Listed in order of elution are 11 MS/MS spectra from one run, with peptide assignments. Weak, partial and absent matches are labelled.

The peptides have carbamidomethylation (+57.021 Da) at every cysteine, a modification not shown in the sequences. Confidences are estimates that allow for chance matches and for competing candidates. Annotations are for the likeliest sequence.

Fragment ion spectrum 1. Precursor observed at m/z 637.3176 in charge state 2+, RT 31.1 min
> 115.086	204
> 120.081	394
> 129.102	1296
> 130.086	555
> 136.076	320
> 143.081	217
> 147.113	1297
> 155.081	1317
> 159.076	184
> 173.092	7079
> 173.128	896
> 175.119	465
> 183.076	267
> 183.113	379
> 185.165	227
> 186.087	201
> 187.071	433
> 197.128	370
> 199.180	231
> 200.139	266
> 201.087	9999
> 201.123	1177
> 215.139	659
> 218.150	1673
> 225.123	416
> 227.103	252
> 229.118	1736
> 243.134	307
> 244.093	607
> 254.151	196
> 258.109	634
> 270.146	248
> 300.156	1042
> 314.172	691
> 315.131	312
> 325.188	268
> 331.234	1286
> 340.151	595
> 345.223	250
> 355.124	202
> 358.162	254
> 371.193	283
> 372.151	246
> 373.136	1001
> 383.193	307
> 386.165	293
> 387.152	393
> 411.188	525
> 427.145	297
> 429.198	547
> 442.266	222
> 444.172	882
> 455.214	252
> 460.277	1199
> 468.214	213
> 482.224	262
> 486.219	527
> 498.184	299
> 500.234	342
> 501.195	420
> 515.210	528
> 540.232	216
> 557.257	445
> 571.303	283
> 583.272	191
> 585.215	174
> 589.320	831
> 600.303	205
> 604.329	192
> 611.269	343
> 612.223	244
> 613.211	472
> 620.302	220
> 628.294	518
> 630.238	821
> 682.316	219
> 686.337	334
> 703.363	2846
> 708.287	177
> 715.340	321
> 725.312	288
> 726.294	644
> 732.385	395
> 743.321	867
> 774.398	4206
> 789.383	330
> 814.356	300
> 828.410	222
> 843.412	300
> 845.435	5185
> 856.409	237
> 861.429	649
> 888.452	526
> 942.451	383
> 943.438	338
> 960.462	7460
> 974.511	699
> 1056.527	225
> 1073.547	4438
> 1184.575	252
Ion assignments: none made
Potential peptides: not identified

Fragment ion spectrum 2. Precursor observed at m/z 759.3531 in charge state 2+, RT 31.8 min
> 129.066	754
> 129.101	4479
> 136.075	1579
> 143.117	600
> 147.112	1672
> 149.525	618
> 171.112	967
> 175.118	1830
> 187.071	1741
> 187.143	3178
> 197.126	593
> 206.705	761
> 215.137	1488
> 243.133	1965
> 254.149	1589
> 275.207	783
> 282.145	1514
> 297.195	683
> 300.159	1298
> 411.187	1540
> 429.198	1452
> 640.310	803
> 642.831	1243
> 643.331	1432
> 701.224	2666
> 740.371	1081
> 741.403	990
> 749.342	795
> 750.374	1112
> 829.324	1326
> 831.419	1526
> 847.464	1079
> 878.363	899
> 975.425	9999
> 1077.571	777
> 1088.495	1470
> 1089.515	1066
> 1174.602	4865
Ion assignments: {"y1 +K": 147.112, "y2 +K": 275.207, "y6": 749.342, "y7 +E": 878.363, "y8 +P": 975.425, "y9 +L": 1088.495, "b2 +EG": 187.071, "b3 +L": 300.159, "b4 +E": 429.198, "y1-H2O": 129.101, "b3-H2O": 282.145, "b4-H2O": 411.187, "b7-H2O": 750.374, "int(PEDEDD)": 701.224}
Potential peptides:
- EGLELPEDEDDKK via the M+1 peak (very strong)
Modifications: none

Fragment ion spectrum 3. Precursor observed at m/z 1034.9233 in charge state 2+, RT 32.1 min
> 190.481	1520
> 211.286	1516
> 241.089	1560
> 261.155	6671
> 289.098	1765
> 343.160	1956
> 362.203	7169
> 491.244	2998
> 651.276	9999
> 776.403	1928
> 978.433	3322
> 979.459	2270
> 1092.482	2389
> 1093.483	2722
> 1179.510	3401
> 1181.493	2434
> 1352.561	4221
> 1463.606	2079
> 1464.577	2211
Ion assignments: {"y3 +GGK": 261.155, "y4 +T": 362.203, "y5 +E": 491.244, "y6 +C": 651.276, "y9 +PMV": 978.433, "y11 +GG": 1092.482, "y12 +S": 1179.510, "b4": 343.160, "int(CQ)": 289.098, "y11 13C": 1093.483}
Potential peptides:
- GGIDSCQGDSGGPMVCETGGK (strong)
Modifications: only the fixed ones; Mass error: +1.2 ppm

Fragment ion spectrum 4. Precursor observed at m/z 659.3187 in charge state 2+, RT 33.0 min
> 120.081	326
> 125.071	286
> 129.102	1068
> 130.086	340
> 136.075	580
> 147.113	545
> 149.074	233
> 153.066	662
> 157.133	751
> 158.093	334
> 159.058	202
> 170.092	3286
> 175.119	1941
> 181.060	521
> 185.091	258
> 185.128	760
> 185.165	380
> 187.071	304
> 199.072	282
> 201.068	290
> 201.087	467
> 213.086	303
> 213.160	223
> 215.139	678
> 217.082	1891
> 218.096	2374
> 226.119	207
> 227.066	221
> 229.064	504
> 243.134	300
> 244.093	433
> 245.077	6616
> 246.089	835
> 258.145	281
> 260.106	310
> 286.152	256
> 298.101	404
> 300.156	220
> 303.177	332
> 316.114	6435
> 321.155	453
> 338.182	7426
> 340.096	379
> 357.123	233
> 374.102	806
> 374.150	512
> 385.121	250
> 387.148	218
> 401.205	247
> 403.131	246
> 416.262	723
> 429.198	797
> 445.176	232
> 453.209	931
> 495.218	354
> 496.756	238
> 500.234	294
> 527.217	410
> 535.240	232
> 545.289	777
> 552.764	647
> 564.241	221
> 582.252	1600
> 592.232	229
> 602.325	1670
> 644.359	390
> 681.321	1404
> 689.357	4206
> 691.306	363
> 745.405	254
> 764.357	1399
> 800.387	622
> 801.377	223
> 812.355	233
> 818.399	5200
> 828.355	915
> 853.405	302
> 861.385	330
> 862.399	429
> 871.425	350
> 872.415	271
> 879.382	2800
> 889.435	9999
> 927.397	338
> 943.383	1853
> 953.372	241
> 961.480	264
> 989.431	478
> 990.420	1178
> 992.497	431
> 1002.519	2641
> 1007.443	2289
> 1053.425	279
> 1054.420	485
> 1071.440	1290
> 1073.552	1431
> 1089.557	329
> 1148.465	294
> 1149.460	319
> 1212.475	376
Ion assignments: none made
Potential peptides: unassigned

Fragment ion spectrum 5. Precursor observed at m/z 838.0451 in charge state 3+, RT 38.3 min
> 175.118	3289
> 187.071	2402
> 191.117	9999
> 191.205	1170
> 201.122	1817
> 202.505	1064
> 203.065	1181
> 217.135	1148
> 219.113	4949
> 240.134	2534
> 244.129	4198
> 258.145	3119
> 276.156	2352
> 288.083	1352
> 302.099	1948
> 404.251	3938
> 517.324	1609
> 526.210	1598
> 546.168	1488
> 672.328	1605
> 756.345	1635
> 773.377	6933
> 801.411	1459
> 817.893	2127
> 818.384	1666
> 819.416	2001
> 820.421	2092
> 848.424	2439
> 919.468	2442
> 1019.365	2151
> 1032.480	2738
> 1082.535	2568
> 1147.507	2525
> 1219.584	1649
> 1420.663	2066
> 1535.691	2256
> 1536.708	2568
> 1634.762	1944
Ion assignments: {"y2 +EK": 276.156, "y3 +K": 404.251, "y4 +I": 517.324, "y7 +SDE": 848.424, "y8 +A": 919.468, "y9 +Y": 1082.535, "y10 +H": 1219.584, "y12 +SN": 1420.663, "y13 +N(+0.98)": 1535.691, "y14 +V": 1634.762, "y14++": 817.893, "b2 +FA": 219.113, "y2-H2O": 258.145, "a2": 191.117, "int(AD)": 187.071, "int(N(+0.98)S)": 203.065, "int(DDG)": 288.083, "int(ADD)": 302.099}
Potential peptides:
- FADDGEELVN(+0.98)SNHYASDEIKEK via the M+1 peak (strong)
- FADDGEELVNSN(+0.98)HYASDEIKEK via the M+1 peak (very weak)
Modifications: deamidation on N10

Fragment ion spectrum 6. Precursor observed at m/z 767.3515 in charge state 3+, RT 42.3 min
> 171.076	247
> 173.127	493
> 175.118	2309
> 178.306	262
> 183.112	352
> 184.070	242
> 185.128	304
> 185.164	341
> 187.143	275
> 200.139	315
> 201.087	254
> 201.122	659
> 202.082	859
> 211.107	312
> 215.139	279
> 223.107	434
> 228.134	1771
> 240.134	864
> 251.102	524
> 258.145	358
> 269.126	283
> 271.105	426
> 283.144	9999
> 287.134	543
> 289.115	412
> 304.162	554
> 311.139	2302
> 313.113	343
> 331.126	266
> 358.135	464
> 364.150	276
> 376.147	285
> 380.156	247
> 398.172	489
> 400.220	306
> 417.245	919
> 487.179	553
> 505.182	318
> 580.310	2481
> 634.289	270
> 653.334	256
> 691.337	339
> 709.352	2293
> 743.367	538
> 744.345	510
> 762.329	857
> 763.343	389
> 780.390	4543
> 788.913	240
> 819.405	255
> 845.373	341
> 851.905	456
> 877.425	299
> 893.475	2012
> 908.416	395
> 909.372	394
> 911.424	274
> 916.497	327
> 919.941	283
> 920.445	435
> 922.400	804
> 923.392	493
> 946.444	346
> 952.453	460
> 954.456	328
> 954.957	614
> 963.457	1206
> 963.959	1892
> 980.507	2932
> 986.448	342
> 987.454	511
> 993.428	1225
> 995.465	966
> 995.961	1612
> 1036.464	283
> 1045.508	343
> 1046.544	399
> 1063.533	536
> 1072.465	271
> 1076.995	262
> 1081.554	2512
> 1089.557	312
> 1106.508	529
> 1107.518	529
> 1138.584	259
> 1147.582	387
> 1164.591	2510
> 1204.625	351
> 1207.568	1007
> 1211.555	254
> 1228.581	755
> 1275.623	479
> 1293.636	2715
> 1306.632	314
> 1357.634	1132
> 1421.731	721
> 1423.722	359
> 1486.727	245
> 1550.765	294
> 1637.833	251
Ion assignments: none made
Potential peptides: no confident match

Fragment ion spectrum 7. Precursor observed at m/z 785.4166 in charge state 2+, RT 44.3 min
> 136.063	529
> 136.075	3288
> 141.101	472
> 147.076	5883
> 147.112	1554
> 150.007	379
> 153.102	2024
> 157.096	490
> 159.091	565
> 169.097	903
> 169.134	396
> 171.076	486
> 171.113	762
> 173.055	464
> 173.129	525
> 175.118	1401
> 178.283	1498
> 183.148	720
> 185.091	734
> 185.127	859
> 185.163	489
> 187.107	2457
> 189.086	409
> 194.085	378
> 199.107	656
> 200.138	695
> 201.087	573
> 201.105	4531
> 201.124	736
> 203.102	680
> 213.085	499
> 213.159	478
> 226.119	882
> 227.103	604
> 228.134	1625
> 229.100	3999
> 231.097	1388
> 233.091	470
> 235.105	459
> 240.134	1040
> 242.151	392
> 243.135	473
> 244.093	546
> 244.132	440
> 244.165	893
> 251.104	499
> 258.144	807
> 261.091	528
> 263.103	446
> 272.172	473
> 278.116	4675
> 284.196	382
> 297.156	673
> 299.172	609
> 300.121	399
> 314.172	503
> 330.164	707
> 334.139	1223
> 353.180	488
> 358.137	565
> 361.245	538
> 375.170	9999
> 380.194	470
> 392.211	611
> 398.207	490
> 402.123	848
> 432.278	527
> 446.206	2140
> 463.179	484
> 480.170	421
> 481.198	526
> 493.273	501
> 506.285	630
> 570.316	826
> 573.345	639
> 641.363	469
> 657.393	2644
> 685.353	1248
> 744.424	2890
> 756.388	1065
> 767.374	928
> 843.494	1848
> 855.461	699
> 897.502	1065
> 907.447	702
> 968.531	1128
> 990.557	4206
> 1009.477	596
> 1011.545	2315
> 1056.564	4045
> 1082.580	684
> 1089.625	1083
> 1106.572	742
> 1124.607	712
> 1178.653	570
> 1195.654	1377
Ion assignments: {"y1 +Q": 147.076, "y2 +M": 278.116, "y3 +P": 375.170, "y4 +A": 446.206, "b2 +LA": 185.127, "b3 +E": 314.172, "b5 +KQ": 570.316, "b6 +D": 685.353, "b8 +VI": 897.502, "b9 +N": 1011.545, "b9++": 506.285, "b11 +IA": 1195.654, "y2-NH3": 261.091, "y3-NH3": 358.137, "b11-NH3": 1178.653, "int(NIA)": 299.172}
Potential peptides:
- LAEKQDVINIAPMQ (very strong)
Modifications: none; Mass error: -2.9 ppm

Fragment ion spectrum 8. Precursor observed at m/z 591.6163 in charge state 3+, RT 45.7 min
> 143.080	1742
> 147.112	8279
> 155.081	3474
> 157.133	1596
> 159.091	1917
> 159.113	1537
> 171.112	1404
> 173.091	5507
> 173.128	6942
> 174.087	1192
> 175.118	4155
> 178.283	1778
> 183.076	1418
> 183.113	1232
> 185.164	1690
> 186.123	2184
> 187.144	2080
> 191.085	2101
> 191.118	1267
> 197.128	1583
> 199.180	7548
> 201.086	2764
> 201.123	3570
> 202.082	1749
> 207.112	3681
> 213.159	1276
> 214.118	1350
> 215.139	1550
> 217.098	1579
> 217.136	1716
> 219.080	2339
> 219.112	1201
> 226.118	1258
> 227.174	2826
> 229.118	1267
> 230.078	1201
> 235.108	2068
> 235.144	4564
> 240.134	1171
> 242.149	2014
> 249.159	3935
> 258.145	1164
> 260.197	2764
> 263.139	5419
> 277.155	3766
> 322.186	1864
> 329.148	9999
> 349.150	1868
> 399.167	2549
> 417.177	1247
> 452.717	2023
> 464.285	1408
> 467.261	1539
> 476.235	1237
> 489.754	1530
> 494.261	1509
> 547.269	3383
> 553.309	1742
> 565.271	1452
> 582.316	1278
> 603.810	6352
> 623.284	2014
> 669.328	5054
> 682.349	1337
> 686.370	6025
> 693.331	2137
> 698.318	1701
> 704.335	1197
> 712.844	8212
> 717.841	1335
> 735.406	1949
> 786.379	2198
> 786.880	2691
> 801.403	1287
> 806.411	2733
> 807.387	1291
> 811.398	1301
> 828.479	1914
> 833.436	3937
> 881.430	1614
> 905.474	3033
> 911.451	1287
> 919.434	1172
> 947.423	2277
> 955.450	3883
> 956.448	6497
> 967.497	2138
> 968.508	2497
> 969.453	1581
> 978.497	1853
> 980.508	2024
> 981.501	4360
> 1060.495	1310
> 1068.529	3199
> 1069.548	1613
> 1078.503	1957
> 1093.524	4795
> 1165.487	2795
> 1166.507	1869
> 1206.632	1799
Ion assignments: {"y1 +K": 147.112, "y2 +I": 260.197, "y4 +GF": 464.285, "y6 +RD": 735.406, "y8 +QD": 978.497, "y8++": 489.754, "y9 +D": 1093.524, "y9++": 547.269, "y10++ +I": 603.810, "y11++ +M": 669.328, "y12++ +S": 712.844, "y13++ +F": 786.379, "b2 +EA": 201.086, "y12-NH3++": 704.335, "b2-H2O": 183.076, "b4-H2O": 417.177, "a2": 173.091, "y13++ 13C": 786.880}
Potential peptides:
- EAFSMIDQDRDGFIK via the M+1 peak (very strong)
Modifications: none

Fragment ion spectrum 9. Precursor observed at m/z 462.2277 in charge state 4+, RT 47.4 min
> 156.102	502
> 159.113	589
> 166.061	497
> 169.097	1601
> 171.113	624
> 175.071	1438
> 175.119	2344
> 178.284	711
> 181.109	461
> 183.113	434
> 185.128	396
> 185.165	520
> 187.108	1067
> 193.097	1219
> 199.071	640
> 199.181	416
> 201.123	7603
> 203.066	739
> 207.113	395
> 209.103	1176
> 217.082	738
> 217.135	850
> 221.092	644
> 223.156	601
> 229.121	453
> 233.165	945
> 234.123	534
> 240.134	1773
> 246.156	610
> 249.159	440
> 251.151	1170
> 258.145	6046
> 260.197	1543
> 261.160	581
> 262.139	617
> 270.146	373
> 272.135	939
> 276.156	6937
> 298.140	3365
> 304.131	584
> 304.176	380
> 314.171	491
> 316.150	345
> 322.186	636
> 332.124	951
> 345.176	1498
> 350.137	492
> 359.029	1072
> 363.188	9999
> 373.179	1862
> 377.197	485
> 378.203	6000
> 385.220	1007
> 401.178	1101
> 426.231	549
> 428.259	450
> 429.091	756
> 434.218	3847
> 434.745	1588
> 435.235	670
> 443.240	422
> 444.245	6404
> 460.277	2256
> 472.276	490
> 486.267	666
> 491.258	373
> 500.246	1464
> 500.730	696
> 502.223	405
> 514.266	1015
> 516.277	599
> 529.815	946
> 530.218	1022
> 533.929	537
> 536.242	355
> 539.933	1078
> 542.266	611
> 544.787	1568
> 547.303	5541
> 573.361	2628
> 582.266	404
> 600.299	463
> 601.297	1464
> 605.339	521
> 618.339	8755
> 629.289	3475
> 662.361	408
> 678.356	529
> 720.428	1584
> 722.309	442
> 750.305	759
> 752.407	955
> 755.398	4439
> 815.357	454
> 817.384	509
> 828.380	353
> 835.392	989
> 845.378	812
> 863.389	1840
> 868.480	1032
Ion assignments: none made
Potential peptides: no confident match

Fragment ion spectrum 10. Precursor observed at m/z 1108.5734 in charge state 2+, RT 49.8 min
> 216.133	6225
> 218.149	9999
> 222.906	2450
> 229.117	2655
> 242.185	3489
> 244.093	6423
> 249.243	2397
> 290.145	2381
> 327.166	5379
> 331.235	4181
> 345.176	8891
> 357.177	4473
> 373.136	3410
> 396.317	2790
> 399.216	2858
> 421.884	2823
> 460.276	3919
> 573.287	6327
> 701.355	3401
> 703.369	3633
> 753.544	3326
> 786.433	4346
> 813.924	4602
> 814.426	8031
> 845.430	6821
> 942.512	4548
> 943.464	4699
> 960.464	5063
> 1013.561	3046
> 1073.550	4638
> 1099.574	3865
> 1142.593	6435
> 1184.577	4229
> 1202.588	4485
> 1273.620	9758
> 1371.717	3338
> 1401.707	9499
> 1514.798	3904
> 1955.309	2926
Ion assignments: {"y2 +AK": 218.149, "y3 +I": 331.235, "y4 +E": 460.276, "y6 +NE": 703.369, "y8 +AA": 845.430, "y9 +D": 960.464, "y10 +L": 1073.550, "b2 +SK": 216.133, "b3 +E": 345.176, "b10": 1142.593, "b3-H2O": 327.166, "int(DQL)": 357.177, "int(NEE)": 373.136}
Potential peptides:
- SKEVDQLRADLDAANEEIAK via the M+1 peak (strong)
Modifications: none

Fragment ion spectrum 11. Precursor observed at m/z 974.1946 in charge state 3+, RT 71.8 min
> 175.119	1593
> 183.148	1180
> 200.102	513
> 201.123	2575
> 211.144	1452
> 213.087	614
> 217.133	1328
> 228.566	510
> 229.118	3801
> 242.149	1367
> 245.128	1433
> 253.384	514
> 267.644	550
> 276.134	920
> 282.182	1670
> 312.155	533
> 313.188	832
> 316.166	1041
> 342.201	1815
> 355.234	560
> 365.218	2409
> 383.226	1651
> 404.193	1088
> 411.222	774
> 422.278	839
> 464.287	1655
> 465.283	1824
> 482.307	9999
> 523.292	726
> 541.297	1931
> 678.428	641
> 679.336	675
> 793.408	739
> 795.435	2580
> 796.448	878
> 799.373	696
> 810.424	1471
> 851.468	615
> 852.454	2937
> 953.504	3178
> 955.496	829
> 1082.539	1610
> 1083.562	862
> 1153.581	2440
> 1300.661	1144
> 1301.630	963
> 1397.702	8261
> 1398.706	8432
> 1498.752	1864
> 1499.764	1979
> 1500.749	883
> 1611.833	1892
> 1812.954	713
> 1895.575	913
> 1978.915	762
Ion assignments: {"y1 +R": 175.119, "y9": 953.504, "y10 +E": 1082.539, "y11 +A": 1153.581, "y13 +PF": 1397.702, "y14 +T": 1498.752, "y15 +I": 1611.833, "b2 +DL": 229.118, "b3 +L": 342.201, "b5 +QA": 541.297, "a2": 201.123, "int(PLA)": 282.182, "int(LQA)": 313.188, "int(PFA)": 316.166, "int(LLQ)": 355.234, "int(PLAT)": 383.226, "y13 13C": 1398.706, "y14 13C": 1499.764}
Potential peptides:
- DLLQASSIPLATVITPFAEPGPSE(+14.02)PSLR (very weak)

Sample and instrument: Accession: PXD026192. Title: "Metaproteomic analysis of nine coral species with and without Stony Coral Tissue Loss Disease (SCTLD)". The sample: organism: Dichocoenia stokesii; material: coral nubbin (tissue with skeleton). Enzyme used for proteolysis: trypsin. Spectra from Orbitrap Fusion Lumos.